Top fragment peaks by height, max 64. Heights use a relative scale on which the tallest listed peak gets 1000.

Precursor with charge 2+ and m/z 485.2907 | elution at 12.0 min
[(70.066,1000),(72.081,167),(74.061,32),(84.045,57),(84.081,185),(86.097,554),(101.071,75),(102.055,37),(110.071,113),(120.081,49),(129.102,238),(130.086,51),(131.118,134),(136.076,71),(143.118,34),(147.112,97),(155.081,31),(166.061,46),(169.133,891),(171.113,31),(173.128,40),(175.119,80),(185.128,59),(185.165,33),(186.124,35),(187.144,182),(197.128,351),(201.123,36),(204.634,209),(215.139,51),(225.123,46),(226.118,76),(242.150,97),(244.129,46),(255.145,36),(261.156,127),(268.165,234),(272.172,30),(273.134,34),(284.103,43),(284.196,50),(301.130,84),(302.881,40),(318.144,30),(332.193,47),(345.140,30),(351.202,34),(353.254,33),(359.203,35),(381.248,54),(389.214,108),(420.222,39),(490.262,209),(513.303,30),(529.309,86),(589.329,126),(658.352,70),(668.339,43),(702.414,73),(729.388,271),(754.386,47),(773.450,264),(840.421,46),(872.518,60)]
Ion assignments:
* 147.112 = y1 +K
* 261.156 = y2 +N
* 332.193 = y3 +A
* 389.214 = y4 +G
* 490.262 = y5 +T
* 589.329 = y6 +V
* 702.414 = y7 +L
* 773.450 = y8 +A
* 872.518 = y9 +V
* 197.128 = b2 +PV
* 268.165 = b3 +A
* 381.248 = b4 +L
* 129.102 = y1-18
* 130.086 = y1-17
* 244.129 = y2-17
* 169.133 = a2
* 353.254 = a4
* 143.118 = int. VA-28
* 171.113 = int. VA
* 173.128 = int. VT-28
* 185.128 = int. AL
* 201.123 = int. VT
* 284.196 = int. VAL
* 70.066 = immonium P
* 72.081 = immonium V
* 74.061 = immonium T
* 84.081 = immonium K-17
* 86.097 = immonium L/I
Shortlist:
* PVALVTGANK	99%
Calculated mass: 968.5655 Da
Error: +1.4 ppm
Intensity explained: 68%
Cleavages seen: 9 of 9
Protein match: Carbonyl reductase [NADPH] 1 (Cbr1, P48758)
Observed mass: 968.567 Da
Stretches of unproven order: none

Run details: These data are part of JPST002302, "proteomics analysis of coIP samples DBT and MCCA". Source species: Mus musculus. The sample: genotype: wild type; treatment: IgG control pull-down. Digest: trypsin. Instrument: Q Exactive (fragmentation by HCD).